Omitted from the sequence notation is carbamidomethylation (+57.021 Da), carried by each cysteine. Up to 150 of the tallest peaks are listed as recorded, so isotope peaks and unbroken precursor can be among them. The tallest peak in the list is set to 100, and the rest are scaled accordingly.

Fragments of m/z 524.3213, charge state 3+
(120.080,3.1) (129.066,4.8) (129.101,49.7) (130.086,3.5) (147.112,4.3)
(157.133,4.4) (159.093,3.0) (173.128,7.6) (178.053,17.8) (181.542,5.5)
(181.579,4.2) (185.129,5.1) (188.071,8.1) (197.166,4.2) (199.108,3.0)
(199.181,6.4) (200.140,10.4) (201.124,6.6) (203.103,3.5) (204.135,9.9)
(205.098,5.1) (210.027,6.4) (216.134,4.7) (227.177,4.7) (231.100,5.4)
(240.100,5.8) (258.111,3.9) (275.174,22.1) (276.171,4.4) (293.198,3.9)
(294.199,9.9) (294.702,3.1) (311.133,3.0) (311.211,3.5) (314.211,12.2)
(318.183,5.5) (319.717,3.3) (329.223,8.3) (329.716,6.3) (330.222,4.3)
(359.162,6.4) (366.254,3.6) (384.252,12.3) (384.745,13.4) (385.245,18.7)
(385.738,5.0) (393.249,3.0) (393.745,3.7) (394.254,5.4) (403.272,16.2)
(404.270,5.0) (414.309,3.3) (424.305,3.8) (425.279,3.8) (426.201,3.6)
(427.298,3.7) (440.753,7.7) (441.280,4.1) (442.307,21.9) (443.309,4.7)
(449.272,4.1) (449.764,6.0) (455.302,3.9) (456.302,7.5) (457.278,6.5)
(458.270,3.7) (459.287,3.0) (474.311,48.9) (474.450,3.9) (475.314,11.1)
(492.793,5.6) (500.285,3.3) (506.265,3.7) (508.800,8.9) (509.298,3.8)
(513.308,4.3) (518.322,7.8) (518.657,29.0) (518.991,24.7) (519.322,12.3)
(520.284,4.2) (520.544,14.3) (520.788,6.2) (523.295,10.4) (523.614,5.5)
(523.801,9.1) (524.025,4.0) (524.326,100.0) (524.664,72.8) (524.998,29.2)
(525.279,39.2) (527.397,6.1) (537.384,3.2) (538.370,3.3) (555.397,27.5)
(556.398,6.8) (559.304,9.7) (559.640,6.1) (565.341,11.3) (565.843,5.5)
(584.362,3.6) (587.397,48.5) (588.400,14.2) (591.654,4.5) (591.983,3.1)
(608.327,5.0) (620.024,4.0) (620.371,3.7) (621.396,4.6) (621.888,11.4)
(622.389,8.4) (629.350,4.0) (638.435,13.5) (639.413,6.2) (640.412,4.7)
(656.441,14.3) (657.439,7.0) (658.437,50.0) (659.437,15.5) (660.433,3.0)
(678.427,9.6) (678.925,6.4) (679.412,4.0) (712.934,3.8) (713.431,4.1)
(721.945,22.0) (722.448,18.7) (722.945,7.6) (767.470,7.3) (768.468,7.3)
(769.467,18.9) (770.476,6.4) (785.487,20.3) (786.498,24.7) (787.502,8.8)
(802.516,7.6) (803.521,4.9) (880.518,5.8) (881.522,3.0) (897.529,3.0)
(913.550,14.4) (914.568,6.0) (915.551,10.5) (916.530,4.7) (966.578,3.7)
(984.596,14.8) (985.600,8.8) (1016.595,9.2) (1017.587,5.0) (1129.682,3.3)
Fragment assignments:
ion	m/z
precursor+++	524.326
precursor+++ isotope	524.664
y7	658.437
y5	474.311
y6	587.397
precursor+++ 2nd isotope	524.998
precursor-NH3+++	518.657
b5	555.397
precursor-NH3+++ isotope	518.991
y8	786.498
y3	275.174
y14++	721.945
b4	442.307
b7	785.487
y8-NH3	769.467
y8-NH3++	385.245
y14++ isotope	722.448
y4	403.272
y7 isotope	659.437
b9	984.596
b8	913.550
b6	656.441
y6 isotope	588.400
b6-H2O	638.435
precursor-NH3+++ 2nd isotope	519.322
int(SIL)	314.211
y12++	621.888
y11++	565.341
y5 isotope	475.314
y9	915.551
y2	204.135
y6++	294.199
y13++	678.427
y10	1016.595
y10++	508.800
b9 isotope	985.600
y8 isotope	787.502
y12++ isotope	622.389
b3	329.223
precursor-H2O+++	518.322
y14++ 2nd isotope	722.945
b7-NH3	768.468
b7-H2O	767.470
b6 isotope	657.439
b5 isotope	556.398
int(SI)	201.124
b8++	457.278
int(TEQ)	359.162
y13++ isotope	678.925
y8-NH3 isotope	770.476
y7++	329.716
b6-NH3	639.413
a5	527.397
y9-NH3++	449.764
int(EQ-H2O)	240.100
b9++	492.793
y11++ isotope	565.843
int(TE)	231.100
int(AG)	129.066
b6-NH3 isotope	640.412
b2	216.134
int(IL)	227.177
b4 isotope	443.309
y1	147.112
y14-NH3++	713.431
y9-H2O++	449.272
int(EQ)	258.111
b4-H2O	424.305
b4-NH3	425.279
y10++ isotope	509.298
b14++	712.934
int(SILL)	427.298
y9++	458.270
y8++	393.745
b9-H2O	966.578
b3-H2O	311.211
y1-NH3	130.086
b6-H2O++	319.717
y10-NH3++	500.285
y11	1129.682
b5-NH3	538.370
b5-H2O	537.384
y6++ isotope	294.702
b7++	393.249
b2-NH3	199.108
y9-H2O	897.529
Sequence: KSILLTEQALAKAGK 99%
PTMs: none
Formula: C70H127N19O21
Mass error: -2.1 ppm
Backbone bonds with an ion: 14 of 14
Species: Homo sapiens
Neutral mass: 1569.942 Da
Residues the ladder does not order: none

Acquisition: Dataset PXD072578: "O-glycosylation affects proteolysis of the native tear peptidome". Sample source (organism): Homo sapiens. Sample conditions: material: tear fluid; extract: endogenous peptides (10 kDa filtrate). No digest: the peptides were measured without adding a protease. The instrument in this experiment was Orbitrap Eclipse; ions were fragmented by HCD.